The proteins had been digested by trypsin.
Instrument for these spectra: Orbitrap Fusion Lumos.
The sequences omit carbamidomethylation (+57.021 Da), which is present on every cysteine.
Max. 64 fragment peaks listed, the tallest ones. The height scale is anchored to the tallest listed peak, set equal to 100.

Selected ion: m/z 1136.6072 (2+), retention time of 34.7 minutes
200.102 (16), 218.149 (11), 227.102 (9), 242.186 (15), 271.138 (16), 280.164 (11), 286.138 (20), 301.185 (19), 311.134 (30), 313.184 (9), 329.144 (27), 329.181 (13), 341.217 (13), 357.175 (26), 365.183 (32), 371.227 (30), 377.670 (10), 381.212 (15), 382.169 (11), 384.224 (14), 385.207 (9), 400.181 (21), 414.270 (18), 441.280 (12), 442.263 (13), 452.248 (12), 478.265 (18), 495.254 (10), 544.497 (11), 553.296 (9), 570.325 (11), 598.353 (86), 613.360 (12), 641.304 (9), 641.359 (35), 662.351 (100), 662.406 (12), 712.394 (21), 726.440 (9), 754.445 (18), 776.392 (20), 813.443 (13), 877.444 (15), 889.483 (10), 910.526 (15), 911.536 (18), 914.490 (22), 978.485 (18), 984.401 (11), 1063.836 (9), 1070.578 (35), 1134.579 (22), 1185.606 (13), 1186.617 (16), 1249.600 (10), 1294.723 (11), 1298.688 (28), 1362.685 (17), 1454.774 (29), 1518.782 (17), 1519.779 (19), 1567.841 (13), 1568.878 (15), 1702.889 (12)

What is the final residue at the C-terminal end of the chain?
K, lysine.

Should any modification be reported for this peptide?
Yes, the peptide carries oxidation on M20.

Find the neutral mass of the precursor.
(m/z − 1.00728) × 2 = 2271.200 Da.

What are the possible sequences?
{"IKEAQALGVLDGVTTNPSLM(ox)AK": 0.99}

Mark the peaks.
- y2, 218.149
- y3, 365.183
- y4, 478.265
- y6, 662.351
- y7, 776.392
- y8, 877.444
- y9, 978.485
- y11, 1134.579
- y12, 1249.600
- y13, 1362.685
- y15, 1518.782
- y17, 1702.889
- b2, 242.186
- b3, 371.227
- b4, 442.263
- b5, 570.325
- b6, 641.359
- b7, 754.445
- b9, 910.526
- b13, 1294.723
- y3-CH4SO, 301.185
- y6-CH4SO, 598.353
- y7-CH4SO, 712.394
- y8-CH4SO, 813.443
- y9-CH4SO, 914.490
- y11-CH4SO, 1070.578
- y12-CH4SO, 1185.606
- y13-CH4SO, 1298.688
- y15-CH4SO, 1454.774
- b5-NH3, 553.296
- a4, 414.270
- a6, 613.360
- internal AQA, 271.138
- internal LDG, 286.138
- internal EAQ-H2O, 311.134
- internal QAL, 313.184
- internal EAQ, 329.144
- internal KEA, 329.181
- internal ALGV, 341.217
- internal AQAL, 384.224
- internal GVLD, 385.207
- internal EAQA, 400.181
- b9 isotope, 911.536
- y12-CH4SO isotope, 1186.617
- y15 isotope, 1519.779

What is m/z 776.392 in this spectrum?
m/z 776.392, ion y7, the last 7 residues (NPSLMAK), charge 1+.

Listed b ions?
b2, b3, b4, b5, b6, b7, b9 and b13.